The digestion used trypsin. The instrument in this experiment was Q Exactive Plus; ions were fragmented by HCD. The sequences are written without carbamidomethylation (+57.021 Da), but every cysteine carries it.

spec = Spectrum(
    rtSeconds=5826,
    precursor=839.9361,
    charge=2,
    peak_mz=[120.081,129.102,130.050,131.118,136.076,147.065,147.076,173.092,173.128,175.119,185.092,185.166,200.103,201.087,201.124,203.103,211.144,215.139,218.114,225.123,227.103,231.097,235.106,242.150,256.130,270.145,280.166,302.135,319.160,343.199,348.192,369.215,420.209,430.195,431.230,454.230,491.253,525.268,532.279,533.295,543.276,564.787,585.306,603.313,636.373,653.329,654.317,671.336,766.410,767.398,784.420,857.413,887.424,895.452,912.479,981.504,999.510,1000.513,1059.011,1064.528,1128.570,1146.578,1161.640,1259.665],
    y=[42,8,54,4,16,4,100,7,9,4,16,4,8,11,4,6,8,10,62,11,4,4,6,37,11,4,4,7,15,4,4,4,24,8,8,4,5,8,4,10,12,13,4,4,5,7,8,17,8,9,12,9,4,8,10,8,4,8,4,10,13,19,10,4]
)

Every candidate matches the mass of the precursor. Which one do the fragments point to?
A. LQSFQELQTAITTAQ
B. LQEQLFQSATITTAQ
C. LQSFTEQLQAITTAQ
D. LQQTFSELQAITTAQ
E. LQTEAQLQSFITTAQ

LQTEAQLQSFITTAQ, choice E.

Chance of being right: 0.99
Explained peaks:
- y1, 147.08
- y2, 218.11
- y1-NH3, 130.05
- Imm-F, 120.08
- b2, 242.15
- y4, 420.21
- b10, 1146.58
- b6, 671.34
- int. TT-H2O, 185.09
- y3, 319.16
- b10-H2O, 1128.57
- b7, 784.42
- b5, 543.28
- y2-NH3, 201.09
- b2-NH3, 225.12
- b8, 912.48
- int. IT, 215.14
- y5, 533.30
- y7, 767.40
- b7-H2O, 766.41
- b9-H2O, 981.50
- y8, 895.45
- y2-H2O, 200.10
- b5-H2O, 525.27
- int. QTEA, 430.20
- int. TA, 173.09
- y3-NH3, 302.14
- b6-H2O, 653.33
- int. TT, 203.10
- int. SF, 235.11
- b3, 343.20
- int. SFI, 348.19
- b4-H2O, 454.23
- b9, 999.51
- b11, 1259.67
- int. TE, 231.10